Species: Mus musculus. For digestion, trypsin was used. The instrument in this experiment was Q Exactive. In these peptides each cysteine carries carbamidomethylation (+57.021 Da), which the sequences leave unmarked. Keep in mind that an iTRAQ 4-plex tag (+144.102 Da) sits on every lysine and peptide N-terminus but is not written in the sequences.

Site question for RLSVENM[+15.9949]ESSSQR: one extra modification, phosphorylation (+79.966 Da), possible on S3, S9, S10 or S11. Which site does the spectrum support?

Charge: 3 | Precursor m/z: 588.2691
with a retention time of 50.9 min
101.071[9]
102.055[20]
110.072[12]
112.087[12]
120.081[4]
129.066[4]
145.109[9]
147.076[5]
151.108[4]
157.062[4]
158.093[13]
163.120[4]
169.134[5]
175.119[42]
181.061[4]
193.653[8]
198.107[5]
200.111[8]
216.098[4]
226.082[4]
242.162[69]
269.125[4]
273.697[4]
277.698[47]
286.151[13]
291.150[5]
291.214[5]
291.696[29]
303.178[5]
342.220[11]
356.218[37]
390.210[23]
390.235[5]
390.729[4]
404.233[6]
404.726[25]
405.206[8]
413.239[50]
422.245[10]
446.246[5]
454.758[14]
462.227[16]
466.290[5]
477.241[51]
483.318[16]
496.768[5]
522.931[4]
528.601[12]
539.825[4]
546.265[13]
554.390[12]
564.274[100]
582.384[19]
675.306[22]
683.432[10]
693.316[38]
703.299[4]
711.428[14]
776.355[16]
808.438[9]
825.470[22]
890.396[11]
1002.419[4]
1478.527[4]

Checked against b6++ at 462.227, y5 at 564.274 and y6 at 693.316: S3 fits, no fit for S9. The modification must be on S3, not on S10, to fit y4 at 477.241, y5 at 564.274 and y6 at 693.316. The ions y4 at 477.241, y5 at 564.274 and y6 at 693.316 fit S3 and not S11. Modification site S3, peptide RLS[+79.9663]VENM[+15.9949]ESSSQR.

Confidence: confident, 99%
Fragment annotation: y1 (175.119) | y2 (303.178) | y3 (390.210) | y4 (477.241) | y5 (564.274) | y6 (693.316) | b1++ (151.108) | b3++ (291.150) | b5++ (405.206) | b6++ (462.227) | y1-NH3 (158.093) | y2-NH3 (286.151) | y5-H2O (546.265) | y6-H2O (675.306) | y7-CH4SO (776.355) | y8-CH4SO (890.396) | b3-H3PO4 (483.318) | b3-H3PO4++ (242.162) | b4-H3PO4 (582.384) | b4-H3PO4++ (291.696) | b5-H3PO4 (711.428) | b5-H3PO4++ (356.218) | b6-H3PO4 (825.470) | b6-H3PO4++ (413.239) | SQ internal (216.098) | immonium Q (101.071) | immonium E (102.055) | immonium R-NH3 (112.087) | intact tag (145.109)